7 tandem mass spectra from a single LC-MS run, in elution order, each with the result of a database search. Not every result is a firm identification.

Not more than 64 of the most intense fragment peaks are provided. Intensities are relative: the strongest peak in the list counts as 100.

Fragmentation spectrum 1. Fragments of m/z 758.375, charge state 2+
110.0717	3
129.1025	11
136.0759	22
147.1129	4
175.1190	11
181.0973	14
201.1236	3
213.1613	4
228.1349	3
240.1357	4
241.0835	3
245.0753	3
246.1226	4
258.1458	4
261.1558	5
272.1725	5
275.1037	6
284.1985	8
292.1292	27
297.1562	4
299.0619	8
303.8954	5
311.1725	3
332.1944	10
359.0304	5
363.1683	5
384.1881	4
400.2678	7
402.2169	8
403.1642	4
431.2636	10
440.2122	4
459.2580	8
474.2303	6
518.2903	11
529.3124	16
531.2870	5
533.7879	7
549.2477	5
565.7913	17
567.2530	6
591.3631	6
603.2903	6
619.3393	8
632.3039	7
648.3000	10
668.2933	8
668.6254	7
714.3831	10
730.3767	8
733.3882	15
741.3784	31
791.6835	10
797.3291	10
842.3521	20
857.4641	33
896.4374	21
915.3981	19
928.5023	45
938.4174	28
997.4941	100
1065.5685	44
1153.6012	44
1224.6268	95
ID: YQAGVTYNTSVANK 0.99
Fragment matches:
110.0717	3	n/a
129.1025	11	y_1-H2O
136.0759	22	Imm-Y
147.1129	4	y_1
175.1190	11	n/a
181.0973	14	n/a
201.1236	3	internal VT
213.1613	4	n/a
228.1349	3	internal AGV
240.1357	4	internal GVT-H2O
241.0835	3	n/a
245.0753	3	n/a
246.1226	4	n/a
258.1458	4	internal GVT
261.1558	5	y_2
272.1725	5	n/a
275.1037	6	b_2-NH3
284.1985	8	n/a
292.1292	27	b_2
297.1562	4	n/a
299.0619	8	n/a
303.8954	5	n/a
311.1725	3	n/a
332.1944	10	y_3
359.0304	5	n/a
363.1683	5	b_3
384.1881	4	n/a
400.2678	7	n/a
402.2169	8	n/a
403.1642	4	b_4-NH3
431.2636	10	y_4
440.2122	4	y_8-NH3²⁺
459.2580	8	n/a
474.2303	6	n/a
518.2903	11	y_5
529.3124	16	n/a
531.2870	5	n/a
533.7879	7	n/a
549.2477	5	n/a
565.7913	17	n/a
567.2530	6	n/a
591.3631	6	n/a
603.2903	6	n/a
619.3393	8	y_6
632.3039	7	n/a
648.3000	10	n/a
668.2933	8	n/a
668.6254	7	n/a
714.3831	10	n/a
730.3767	8	n/a
733.3882	15	y_7
741.3784	31	n/a
791.6835	10	n/a
797.3291	10	n/a
842.3521	20	n/a
857.4641	33	n/a
896.4374	21	y_8
915.3981	19	n/a
928.5023	45	n/a
938.4174	28	n/a
997.4941	100	y_9
1065.5685	44	n/a
1153.6012	44	y_11
1224.6268	95	y_12

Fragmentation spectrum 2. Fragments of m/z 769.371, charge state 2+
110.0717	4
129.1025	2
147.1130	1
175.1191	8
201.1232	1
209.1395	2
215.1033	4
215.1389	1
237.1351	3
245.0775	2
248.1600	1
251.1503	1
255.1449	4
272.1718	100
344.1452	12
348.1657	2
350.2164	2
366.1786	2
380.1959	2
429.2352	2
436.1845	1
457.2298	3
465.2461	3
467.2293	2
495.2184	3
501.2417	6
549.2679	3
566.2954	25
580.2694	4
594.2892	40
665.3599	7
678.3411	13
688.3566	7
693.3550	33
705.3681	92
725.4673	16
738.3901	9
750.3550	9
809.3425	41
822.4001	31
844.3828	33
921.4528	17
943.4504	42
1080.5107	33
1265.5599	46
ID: VDEIHVEVDNDPR isolated at M+1 0.99
Fragment matches:
110.0717	4	Imm-H
129.1025	2	n/a
147.1130	1	n/a
175.1191	8	y_1
201.1232	1	n/a
209.1395	2	internal HV-CO
215.1033	4	b_2
215.1389	1	n/a
237.1351	3	internal HV
245.0775	2	internal DE
248.1600	1	n/a
251.1503	1	internal IH
255.1449	4	y_2-NH3
272.1718	100	y_2
344.1452	12	b_3
348.1657	2	internal HVE-H2O
350.2164	2	internal IHV
366.1786	2	internal HVE
380.1959	2	internal EIH
429.2352	2	a_4
436.1845	1	n/a
457.2298	3	b_4
465.2461	3	internal HVEV
467.2293	2	n/a
495.2184	3	internal DEIH
501.2417	6	y_4
549.2679	3	n/a
566.2954	25	a_5
580.2694	4	n/a
594.2892	40	b_5
665.3599	7	a_6
678.3411	13	n/a
688.3566	7	n/a
693.3550	33	b_6
705.3681	92	n/a
725.4673	16	n/a
738.3901	9	n/a
750.3550	9	n/a
809.3425	41	n/a
822.4001	31	b_7
844.3828	33	y_7
921.4528	17	n/a
943.4504	42	y_8
1080.5107	33	y_9
1265.5599	46	b_11

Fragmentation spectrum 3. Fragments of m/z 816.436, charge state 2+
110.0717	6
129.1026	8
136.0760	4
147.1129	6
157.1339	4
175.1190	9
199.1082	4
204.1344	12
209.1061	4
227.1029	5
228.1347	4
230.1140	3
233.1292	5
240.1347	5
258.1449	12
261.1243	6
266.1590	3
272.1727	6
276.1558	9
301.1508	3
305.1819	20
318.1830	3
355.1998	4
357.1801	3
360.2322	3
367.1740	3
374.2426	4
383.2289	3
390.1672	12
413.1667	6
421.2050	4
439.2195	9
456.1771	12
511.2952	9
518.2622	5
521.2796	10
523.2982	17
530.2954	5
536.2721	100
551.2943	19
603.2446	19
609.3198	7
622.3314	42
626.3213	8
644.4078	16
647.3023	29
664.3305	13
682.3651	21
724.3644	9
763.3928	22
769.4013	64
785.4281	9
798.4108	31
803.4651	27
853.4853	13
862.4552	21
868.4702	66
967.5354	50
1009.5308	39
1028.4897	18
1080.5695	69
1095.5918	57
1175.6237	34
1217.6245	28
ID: AITQHAFVVQPYEK isolated at M+1 0.99
Fragment matches:
110.0717	6	Imm-H
129.1026	8	y_1-H2O
136.0760	4	Imm-Y
147.1129	6	y_1
157.1339	4	a_2
175.1190	9	n/a
199.1082	4	n/a
204.1344	12	n/a
209.1061	4	n/a
227.1029	5	n/a
228.1347	4	internal VQ
230.1140	3	internal TQ
233.1292	5	internal PY-CO
240.1347	5	n/a
258.1449	12	y_2-H2O
261.1243	6	internal PY
266.1590	3	n/a
272.1727	6	n/a
276.1558	9	y_2
301.1508	3	n/a
305.1819	20	n/a
318.1830	3	internal AFV
355.1998	4	n/a
357.1801	3	n/a
360.2322	3	n/a
367.1740	3	internal TQH
374.2426	4	n/a
383.2289	3	n/a
390.1672	12	internal PYE
413.1667	6	n/a
421.2050	4	y_3-H2O
439.2195	9	y_3
456.1771	12	n/a
511.2952	9	n/a
518.2622	5	y_4-H2O
521.2796	10	n/a
523.2982	17	a_5
530.2954	5	n/a
536.2721	100	y_4
551.2943	19	b_5
603.2446	19	n/a
609.3198	7	y_10²⁺
622.3314	42	b_6
626.3213	8	n/a
644.4078	16	n/a
647.3023	29	y_5-NH3
664.3305	13	y_5
682.3651	21	n/a
724.3644	9	n/a
763.3928	22	y_6
769.4013	64	b_7
785.4281	9	n/a
798.4108	31	n/a
803.4651	27	n/a
853.4853	13	n/a
862.4552	21	n/a
868.4702	66	b_8
967.5354	50	b_9
1009.5308	39	y_8
1028.4897	18	n/a
1080.5695	69	y_9
1095.5918	57	b_10
1175.6237	34	b_11-NH3
1217.6245	28	y_10

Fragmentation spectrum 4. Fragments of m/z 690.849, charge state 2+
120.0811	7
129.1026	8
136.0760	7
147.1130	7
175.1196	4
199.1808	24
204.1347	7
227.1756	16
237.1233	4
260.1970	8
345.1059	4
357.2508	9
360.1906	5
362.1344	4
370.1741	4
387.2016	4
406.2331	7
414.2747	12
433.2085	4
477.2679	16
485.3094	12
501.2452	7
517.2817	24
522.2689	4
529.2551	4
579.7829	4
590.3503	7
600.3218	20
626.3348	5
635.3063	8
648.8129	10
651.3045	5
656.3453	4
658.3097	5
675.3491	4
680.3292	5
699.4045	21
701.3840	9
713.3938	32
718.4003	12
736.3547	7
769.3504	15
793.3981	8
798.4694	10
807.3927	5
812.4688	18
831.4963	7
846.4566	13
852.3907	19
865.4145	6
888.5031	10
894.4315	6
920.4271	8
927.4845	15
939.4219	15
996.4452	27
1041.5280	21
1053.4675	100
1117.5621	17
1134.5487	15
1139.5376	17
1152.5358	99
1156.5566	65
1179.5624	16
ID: FDDNGLQIATGTK isolated at M+1 0.80; FDDN[+0.9840]GLQIATGTK 0.10
Fragment matches (top candidate):
120.0811	7	Imm-F
129.1026	8	y_1-H2O
136.0760	7	n/a
147.1130	7	y_1
175.1196	4	n/a
199.1808	24	n/a
204.1347	7	n/a
227.1756	16	n/a
237.1233	4	n/a
260.1970	8	n/a
345.1059	4	n/a
357.2508	9	n/a
360.1906	5	n/a
362.1344	4	n/a
370.1741	4	n/a
387.2016	4	n/a
406.2331	7	y_4
414.2747	12	n/a
433.2085	4	n/a
477.2679	16	y_5
485.3094	12	n/a
501.2452	7	n/a
517.2817	24	n/a
522.2689	4	n/a
529.2551	4	n/a
579.7829	4	n/a
590.3503	7	y_6
600.3218	20	n/a
626.3348	5	n/a
635.3063	8	n/a
648.8129	10	n/a
651.3045	5	n/a
656.3453	4	n/a
658.3097	5	n/a
675.3491	4	n/a
680.3292	5	n/a
699.4045	21	n/a
701.3840	9	y_7-NH3
713.3938	32	n/a
718.4003	12	y_7
736.3547	7	n/a
769.3504	15	n/a
793.3981	8	n/a
798.4694	10	n/a
807.3927	5	n/a
812.4688	18	n/a
831.4963	7	y_8
846.4566	13	n/a
852.3907	19	n/a
865.4145	6	n/a
888.5031	10	n/a
894.4315	6	n/a
920.4271	8	n/a
927.4845	15	n/a
939.4219	15	n/a
996.4452	27	n/a
1041.5280	21	n/a
1053.4675	100	n/a
1117.5621	17	n/a
1134.5487	15	n/a
1139.5376	17	n/a
1152.5358	99	n/a
1156.5566	65	n/a
1179.5624	16	n/a

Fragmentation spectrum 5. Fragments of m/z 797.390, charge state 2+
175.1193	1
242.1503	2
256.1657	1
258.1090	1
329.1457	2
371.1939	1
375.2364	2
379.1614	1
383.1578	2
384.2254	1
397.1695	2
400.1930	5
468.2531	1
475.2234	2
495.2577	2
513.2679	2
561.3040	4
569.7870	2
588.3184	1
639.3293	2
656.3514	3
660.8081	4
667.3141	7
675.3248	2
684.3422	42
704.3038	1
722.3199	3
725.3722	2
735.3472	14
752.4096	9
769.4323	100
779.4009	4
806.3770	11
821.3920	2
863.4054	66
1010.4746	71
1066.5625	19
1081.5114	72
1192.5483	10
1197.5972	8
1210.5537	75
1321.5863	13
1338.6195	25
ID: AALQEAFGAC[+71.0371]GEVTR 0.90
Fragment matches:
175.1193	1	y_1
242.1503	2	internal LQ
256.1657	1	b_3
258.1090	1	internal QE
329.1457	2	internal QEA
371.1939	1	internal LQE
375.2364	2	y_3
379.1614	1	n/a
383.1578	2	n/a
384.2254	1	b_4
397.1695	2	n/a
400.1930	5	n/a
468.2531	1	n/a
475.2234	2	n/a
495.2577	2	b_5-H2O
513.2679	2	b_5
561.3040	4	y_5
569.7870	2	n/a
588.3184	1	n/a
639.3293	2	n/a
656.3514	3	n/a
660.8081	4	y_12-H2O²⁺
667.3141	7	n/a
675.3248	2	n/a
684.3422	42	n/a
704.3038	1	n/a
722.3199	3	n/a
725.3722	2	n/a
735.3472	14	y_6
752.4096	9	n/a
769.4323	100	n/a
779.4009	4	n/a
806.3770	11	y_7
821.3920	2	n/a
863.4054	66	y_8
1010.4746	71	y_9
1066.5625	19	n/a
1081.5114	72	y_10
1192.5483	10	y_11-H2O
1197.5972	8	n/a
1210.5537	75	y_11
1321.5863	13	y_12-NH3
1338.6195	25	y_12

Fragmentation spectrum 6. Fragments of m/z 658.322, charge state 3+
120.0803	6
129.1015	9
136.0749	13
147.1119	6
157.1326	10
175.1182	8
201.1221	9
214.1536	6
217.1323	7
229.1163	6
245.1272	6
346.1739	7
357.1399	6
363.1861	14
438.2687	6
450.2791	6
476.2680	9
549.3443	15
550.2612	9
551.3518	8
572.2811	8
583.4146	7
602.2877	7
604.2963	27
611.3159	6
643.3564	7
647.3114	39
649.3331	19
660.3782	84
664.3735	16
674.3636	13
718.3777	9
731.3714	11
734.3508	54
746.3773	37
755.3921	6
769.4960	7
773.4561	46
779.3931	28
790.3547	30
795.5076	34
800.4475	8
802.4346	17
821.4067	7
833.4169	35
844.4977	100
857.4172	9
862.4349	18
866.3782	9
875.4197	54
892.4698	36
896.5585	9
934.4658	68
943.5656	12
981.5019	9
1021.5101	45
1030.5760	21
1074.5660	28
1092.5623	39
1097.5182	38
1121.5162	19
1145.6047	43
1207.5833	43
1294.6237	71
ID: KQAFDGVEYTVEELTDK isolated at M+1 0.99
Fragment matches:
120.0803	6	b_2-H2O²⁺
129.1015	9	y_1-H2O
136.0749	13	Imm-Y
147.1119	6	y_1
157.1326	10	n/a
175.1182	8	n/a
201.1221	9	n/a
214.1536	6	n/a
217.1323	7	n/a
229.1163	6	n/a
245.1272	6	n/a
346.1739	7	n/a
357.1399	6	n/a
363.1861	14	y_3
438.2687	6	n/a
450.2791	6	n/a
476.2680	9	y_4
549.3443	15	n/a
550.2612	9	n/a
551.3518	8	n/a
572.2811	8	b_5-H2O
583.4146	7	n/a
602.2877	7	n/a
604.2963	27	n/a
611.3159	6	n/a
643.3564	7	n/a
647.3114	39	b_6
649.3331	19	n/a
660.3782	84	n/a
664.3735	16	n/a
674.3636	13	n/a
718.3777	9	a_7
731.3714	11	n/a
734.3508	54	y_6
746.3773	37	b_7
755.3921	6	n/a
769.4960	7	n/a
773.4561	46	n/a
779.3931	28	n/a
790.3547	30	n/a
795.5076	34	n/a
800.4475	8	n/a
802.4346	17	n/a
821.4067	7	n/a
833.4169	35	y_7
844.4977	100	n/a
857.4172	9	n/a
862.4349	18	n/a
866.3782	9	n/a
875.4197	54	b_8
892.4698	36	n/a
896.5585	9	n/a
934.4658	68	y_8
943.5656	12	n/a
981.5019	9	n/a
1021.5101	45	n/a
1030.5760	21	n/a
1074.5660	28	n/a
1092.5623	39	n/a
1097.5182	38	y_9
1121.5162	19	b_10-H2O
1145.6047	43	n/a
1207.5833	43	n/a
1294.6237	71	n/a

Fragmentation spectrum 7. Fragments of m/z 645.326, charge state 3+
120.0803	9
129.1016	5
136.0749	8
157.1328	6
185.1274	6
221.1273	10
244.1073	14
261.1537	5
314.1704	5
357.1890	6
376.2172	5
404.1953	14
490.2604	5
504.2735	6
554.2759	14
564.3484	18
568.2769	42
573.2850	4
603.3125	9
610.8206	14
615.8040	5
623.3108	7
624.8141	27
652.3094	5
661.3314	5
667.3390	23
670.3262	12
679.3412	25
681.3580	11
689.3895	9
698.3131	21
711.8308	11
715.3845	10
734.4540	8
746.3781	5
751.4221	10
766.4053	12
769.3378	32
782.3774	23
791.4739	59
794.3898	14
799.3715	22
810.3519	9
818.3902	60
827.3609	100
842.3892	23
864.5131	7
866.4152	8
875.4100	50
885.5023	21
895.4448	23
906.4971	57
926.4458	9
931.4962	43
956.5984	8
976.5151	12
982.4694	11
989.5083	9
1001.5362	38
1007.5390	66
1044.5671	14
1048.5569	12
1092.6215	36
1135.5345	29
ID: EREPWEVTDGGLYLLR isolated at M+1 0.90
Fragment matches:
120.0803	9	n/a
129.1016	5	n/a
136.0749	8	Imm-Y
157.1328	6	n/a
185.1274	6	n/a
221.1273	10	n/a
244.1073	14	n/a
261.1537	5	n/a
314.1704	5	n/a
357.1890	6	n/a
376.2172	5	n/a
404.1953	14	n/a
490.2604	5	n/a
504.2735	6	y_9²⁺
554.2759	14	n/a
564.3484	18	y_4
568.2769	42	n/a
573.2850	4	n/a
603.3125	9	n/a
610.8206	14	n/a
615.8040	5	n/a
623.3108	7	n/a
624.8141	27	n/a
652.3094	5	n/a
661.3314	5	n/a
667.3390	23	n/a
670.3262	12	a_5
679.3412	25	n/a
681.3580	11	n/a
689.3895	9	n/a
698.3131	21	b_5
711.8308	11	n/a
715.3845	10	n/a
734.4540	8	y_6
746.3781	5	n/a
751.4221	10	n/a
766.4053	12	n/a
769.3378	32	n/a
782.3774	23	n/a
791.4739	59	y_7
794.3898	14	n/a
799.3715	22	a_6
810.3519	9	b_6-NH3
818.3902	60	n/a
827.3609	100	b_6
842.3892	23	n/a
864.5131	7	n/a
866.4152	8	n/a
875.4100	50	n/a
885.5023	21	n/a
895.4448	23	n/a
906.4971	57	y_8
926.4458	9	b_7
931.4962	43	n/a
956.5984	8	n/a
976.5151	12	n/a
982.4694	11	n/a
989.5083	9	n/a
1001.5362	38	n/a
1007.5390	66	y_9
1044.5671	14	n/a
1048.5569	12	n/a
1092.6215	36	n/a
1135.5345	29	n/a

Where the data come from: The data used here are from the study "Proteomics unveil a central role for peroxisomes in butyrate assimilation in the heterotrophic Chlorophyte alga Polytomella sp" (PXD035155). Organism(s): Polytomella sp. SAG 198.80. Sample details: strain: SAG 198.80; material: cells; medium: HAP medium with acetate (1 gC/L); time: exponential growth phase. Proteolysis: trypsin. Spectra were acquired on Q Exactive HF.